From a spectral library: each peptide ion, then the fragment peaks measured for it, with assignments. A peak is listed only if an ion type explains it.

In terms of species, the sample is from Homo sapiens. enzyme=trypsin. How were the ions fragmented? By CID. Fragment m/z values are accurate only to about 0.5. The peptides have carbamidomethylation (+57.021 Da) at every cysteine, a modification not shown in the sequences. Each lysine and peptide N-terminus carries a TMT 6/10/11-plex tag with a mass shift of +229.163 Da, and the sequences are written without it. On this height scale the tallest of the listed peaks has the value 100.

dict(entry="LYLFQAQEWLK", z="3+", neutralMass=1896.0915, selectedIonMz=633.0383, mz_values=[376.29, 377.31, 483.28, 489.26, 490.27, 547.21, 566.66, 611.79, 619.31, 627.07, 675.35, 704.92, 761.43, 804.41, 894.40, 1222.50], intensity_values=[100, 10, 8, 49, 11, 9, 10, 52, 9, 7, 27, 48, 52, 7, 7, 11], ion=["y1", "y1 iso1", "b6^2", "y2", "y2 iso1", "b7^2", "y7^2", "b8^2", "b3", "parent-H2O^3", "y3", "b9^2", "b10^2", "y4", "b5", "b8"])
Chance of being right: 99%

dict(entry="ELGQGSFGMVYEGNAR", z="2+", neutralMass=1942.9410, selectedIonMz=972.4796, mz_values=[359.12, 417.19, 472.30, 529.34, 657.50, 709.19, 801.23, 808.15, 948.46, 963.63, 996.28, 1136.48, 1143.53, 1235.58, 1287.47, 1288.46, 1472.69, 1527.80, 1585.79, 1586.79], intensity_values=[31, 45, 25, 21, 34, 28, 25, 20, 21, 100, 24, 26, 20, 35, 37, 19, 42, 30, 32, 20], ion=["b1", "y4", "b2", "b3", "b4", "y6", "b6", "y7", "b7", "parent-H2O^2", "y9", "b9", "y10", "b10", "y12", "y12 iso1", "y14", "b12", "y15", "y15 iso1"])
Chance of being right: 99%

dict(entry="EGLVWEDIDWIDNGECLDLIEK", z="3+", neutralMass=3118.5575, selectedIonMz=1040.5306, mz_values=[376.28, 505.24, 506.29, 618.29, 619.26, 628.20, 731.33, 814.32, 846.21, 847.34, 917.37, 936.94, 943.34, 959.43, 960.50, 992.14, 1022.56, 1119.56, 1120.52, 1171.45, 1172.29, 1251.84, 1286.53, 1287.59, 1308.27, 1472.79, 1585.78, 1586.84, 1815.83], intensity_values=[35, 100, 26, 49, 15, 26, 24, 16, 40, 19, 18, 15, 11, 22, 13, 14, 12, 19, 17, 25, 15, 28, 27, 29, 29, 23, 39, 46, 12], ion=["y1", "y2", "y2 iso1", "y3", "y3 iso1", "b4", "y4", "b5", "y5", "y5 iso1", "y13^2", "b14^2", "b6", "y6", "y6 iso1", "b15-H2O^2", "y15-H2O^2", "y7", "y7 iso1", "b8", "b8 iso1", "b19^2", "b9", "y9-H2O or y19-NH3^2", "b20^2", "b10", "b11", "b11 iso1", "y13-H2O"])
Chance of being right: 99%